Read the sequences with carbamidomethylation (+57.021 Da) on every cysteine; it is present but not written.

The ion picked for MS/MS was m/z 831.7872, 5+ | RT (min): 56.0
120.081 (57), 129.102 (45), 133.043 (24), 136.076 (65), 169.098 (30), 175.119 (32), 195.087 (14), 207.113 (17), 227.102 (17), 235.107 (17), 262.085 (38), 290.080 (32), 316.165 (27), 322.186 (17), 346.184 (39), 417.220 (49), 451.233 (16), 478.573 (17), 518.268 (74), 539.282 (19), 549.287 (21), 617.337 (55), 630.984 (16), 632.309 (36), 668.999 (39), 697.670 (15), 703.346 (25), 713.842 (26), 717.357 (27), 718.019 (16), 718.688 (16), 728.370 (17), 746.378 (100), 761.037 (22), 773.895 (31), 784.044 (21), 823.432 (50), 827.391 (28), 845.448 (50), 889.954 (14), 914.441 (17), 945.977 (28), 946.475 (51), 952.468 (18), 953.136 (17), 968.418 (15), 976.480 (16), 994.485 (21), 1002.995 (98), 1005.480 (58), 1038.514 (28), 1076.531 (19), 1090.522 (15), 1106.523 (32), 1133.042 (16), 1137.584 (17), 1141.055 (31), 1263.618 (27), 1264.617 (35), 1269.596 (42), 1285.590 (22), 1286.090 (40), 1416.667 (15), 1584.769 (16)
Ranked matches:
- KGINQHVQNGYHGIVMNNFECEPAFYTCVEVTAGNR selected as M+1 (90%)
Modifications: only the fixed ones | Chemical formula: C179H269N53O56S3 | Share of listed intensity explained: 72% | From protein: Structural maintenance of chromosomes protein 3 (SMC3, Q9UQE7) | Organism: Homo sapiens | Precursor neutral mass: 4153.900 Da (M+1 peak) | Residues whose order the peaks leave open: K1-G13, M16-N17, C21-E22, P23-A24, G34-N35
Matched peaks:
imm F	120.081
imm C(cam)	133.043
imm Y	136.076
b2-NH3	169.098
y1	175.119
int(HG)	195.087
int(EP)	227.102
int(TC)	262.085
int(EC)	290.080
int(PAF)	316.165
y3	346.184
y4	417.220
b13^3	478.573
y5	518.268
b15^3	549.287
y6	617.337
b17^3	630.984
b18^3	668.999
b13^2	717.357
b19^3	718.019
y7-H2O	728.370
y7	746.378
b20^3	761.037
b14^2	773.895
b15^2	823.432
y8	845.448
b17^2	945.977
b17^2 M+1	946.475
b18-NH3^2	994.485
b18^2	1002.995
y9	1005.480
b19^2	1076.531
y10	1106.523
b20^2	1141.055
y11	1269.596
b22^2	1285.590
b22^2 M+1	1286.090
y12	1416.667

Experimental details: The sample was prepared from Homo sapiens. Experimental condition: clinical group: histologically normal; time: fetal; material: ovary; extract: basic reversed-phase peptide fractionation; method: basic reversed-phase fractionation, LTQ Orbitrap Elite; fraction: 20. Protein digestion was performed with trypsin. These are HCD spectra.